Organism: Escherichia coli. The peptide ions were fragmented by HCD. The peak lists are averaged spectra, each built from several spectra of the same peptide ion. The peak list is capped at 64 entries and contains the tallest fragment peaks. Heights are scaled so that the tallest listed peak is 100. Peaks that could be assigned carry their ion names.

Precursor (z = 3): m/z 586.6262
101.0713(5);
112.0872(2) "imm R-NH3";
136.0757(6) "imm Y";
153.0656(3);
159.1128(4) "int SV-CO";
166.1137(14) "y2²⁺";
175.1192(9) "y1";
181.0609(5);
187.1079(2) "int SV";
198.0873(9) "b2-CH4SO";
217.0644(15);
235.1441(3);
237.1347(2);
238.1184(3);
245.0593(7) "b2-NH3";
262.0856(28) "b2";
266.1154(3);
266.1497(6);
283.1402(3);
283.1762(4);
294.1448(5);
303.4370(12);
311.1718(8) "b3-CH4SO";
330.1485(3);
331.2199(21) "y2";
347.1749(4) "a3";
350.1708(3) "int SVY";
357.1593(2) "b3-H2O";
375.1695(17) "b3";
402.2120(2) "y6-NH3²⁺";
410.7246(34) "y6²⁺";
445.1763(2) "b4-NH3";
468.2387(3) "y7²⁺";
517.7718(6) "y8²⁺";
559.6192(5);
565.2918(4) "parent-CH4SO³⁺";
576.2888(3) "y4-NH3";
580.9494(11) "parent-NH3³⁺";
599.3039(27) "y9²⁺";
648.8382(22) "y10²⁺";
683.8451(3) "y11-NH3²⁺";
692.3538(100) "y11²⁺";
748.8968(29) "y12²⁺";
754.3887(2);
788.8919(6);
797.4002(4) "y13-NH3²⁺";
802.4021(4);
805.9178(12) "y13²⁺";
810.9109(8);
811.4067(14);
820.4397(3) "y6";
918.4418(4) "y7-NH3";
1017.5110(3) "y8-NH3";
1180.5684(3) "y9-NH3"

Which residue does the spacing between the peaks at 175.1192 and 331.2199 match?
gap=156.1007; residue=arginine (R); residue mass=156.1011

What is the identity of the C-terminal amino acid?
Arginine [R].

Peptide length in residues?
Its length is 14 residues.

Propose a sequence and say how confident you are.
M(+15.99)NISVYVDNLFDRR
Confidence in the match: 0.99

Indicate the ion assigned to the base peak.
m/z 692.3538 represents y11²⁺, namely the last 11 residues (SVYVDNLFDRR), charge 2+.

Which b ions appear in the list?
b2 and b3.